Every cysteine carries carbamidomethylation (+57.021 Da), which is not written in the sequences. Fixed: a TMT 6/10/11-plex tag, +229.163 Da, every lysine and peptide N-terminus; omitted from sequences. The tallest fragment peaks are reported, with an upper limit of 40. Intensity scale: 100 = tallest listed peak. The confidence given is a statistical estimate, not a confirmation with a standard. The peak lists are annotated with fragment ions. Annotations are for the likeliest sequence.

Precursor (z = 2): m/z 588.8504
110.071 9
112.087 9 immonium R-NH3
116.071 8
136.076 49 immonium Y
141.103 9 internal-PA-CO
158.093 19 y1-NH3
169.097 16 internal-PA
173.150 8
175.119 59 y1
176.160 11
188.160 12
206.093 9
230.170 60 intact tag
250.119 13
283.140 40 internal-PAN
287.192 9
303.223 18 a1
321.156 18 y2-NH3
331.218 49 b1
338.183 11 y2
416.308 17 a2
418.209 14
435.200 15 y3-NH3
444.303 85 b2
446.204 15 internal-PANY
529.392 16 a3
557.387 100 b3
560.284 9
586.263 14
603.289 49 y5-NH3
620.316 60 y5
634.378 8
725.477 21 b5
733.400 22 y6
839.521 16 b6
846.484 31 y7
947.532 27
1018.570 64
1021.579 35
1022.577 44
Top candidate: TIIPANYR
Est. probability: 99%
Molecular formula: C51[13C]4H90N13[15N]O14; Precursor mass error: -0.3 ppm; Share of listed intensity explained: 73%; Bond coverage: 6 of 7; Protein: Large ribosomal subunit protein bL19m (mRpL19, Q9VHN6); Order not fixed by the main ion series: P4-A5

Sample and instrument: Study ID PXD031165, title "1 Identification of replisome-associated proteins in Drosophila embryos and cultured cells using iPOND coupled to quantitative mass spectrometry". The sample comes from Drosophila melanogaster. Sample details: extract: iPOND streptavidin pull-down of EdU-labelled nascent chromatin; multiplexed conditions: EdU pulse and thymidine chase replicates. For digestion, trypsin was used. Peptide fragmentation: HCD.